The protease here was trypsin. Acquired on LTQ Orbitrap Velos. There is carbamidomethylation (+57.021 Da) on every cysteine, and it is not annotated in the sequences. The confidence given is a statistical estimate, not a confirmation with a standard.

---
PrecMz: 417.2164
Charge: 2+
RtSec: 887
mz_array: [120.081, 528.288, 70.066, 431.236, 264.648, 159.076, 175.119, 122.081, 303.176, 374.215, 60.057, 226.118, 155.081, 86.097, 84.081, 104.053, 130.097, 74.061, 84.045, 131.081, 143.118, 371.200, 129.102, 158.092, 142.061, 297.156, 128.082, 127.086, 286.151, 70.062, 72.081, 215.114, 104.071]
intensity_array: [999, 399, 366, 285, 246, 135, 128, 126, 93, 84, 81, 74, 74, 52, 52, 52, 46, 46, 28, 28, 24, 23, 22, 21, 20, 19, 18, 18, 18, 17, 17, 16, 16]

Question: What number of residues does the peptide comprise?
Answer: 9 amino acid residues.

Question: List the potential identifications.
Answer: {"TGFPGAAGR": "99%"}

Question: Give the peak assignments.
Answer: 120.081 = imm F | 528.288 = y6 | 70.066 = imm P | 431.236 = y5 | 264.648 = y6++ | 159.076 = b2 | 175.119 = y1 | 303.176 = y3 | 374.215 = y4 | 226.118 = PGA internal | 155.081 = PG internal | 74.061 = a1 | 131.081 = a2 | 158.092 = y1-NH3 | 297.156 = PGAA internal | 127.086 = PG-CO internal | 286.151 = y3-NH3 | 215.114 = y2-NH3